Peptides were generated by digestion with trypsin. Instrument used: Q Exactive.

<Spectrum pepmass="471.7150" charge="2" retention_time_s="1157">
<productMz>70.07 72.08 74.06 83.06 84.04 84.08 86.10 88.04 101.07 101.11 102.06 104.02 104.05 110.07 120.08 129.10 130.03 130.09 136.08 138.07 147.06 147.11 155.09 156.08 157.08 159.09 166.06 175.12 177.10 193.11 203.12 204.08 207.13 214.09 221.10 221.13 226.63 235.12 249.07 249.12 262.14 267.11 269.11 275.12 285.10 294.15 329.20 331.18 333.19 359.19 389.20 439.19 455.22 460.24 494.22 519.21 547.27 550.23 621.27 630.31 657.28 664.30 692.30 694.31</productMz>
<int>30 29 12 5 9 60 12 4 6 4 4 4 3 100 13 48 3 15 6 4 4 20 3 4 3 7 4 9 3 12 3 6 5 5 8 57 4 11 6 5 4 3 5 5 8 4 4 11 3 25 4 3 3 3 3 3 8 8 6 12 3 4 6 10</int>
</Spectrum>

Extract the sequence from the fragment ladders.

The 2+ precursor ion, m/z 471.7150, has neutral mass 941.415 Da.

y series, C-terminal residue first, counted from water plus a proton (19.018):
y1 147.11: +128.09 = K
y2 262.14: +115.03 = D
y3 359.19: +97.05 = P
y4 460.24: +101.05 = T
y5 547.27: +87.03 = S
y6 694.31: +147.04 = M(+15.99)
Last y -> MH+ (whole peptide): 248.11 = a gap that could be F + T

What the steps support is {248.11}M[Oxidation]STPDK; they leave the rest open.

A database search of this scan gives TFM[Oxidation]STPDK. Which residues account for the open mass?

- TF: calculated 248.116, observed 248.11
The whole peptide comes to 941.416 Da, against 941.415 measured.

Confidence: 99%
Annotated peaks: 84.08 is immonium K-NH3 | 221.13 is a2 | 129.10 is y1-H2O | 70.07 is immonium P | 359.19 is y3 | 147.11 is y1 | 130.09 is y1-NH3 | 120.08 is immonium F | 630.31 is y6-CH4SO | 74.06 is a1 | 694.31 is y6 | 547.27 is y5 | 249.12 is b2 | 262.14 is y2 | 88.04 is immonium D | 101.11 is immonium K | 460.24 is y4 | 104.05 is immonium M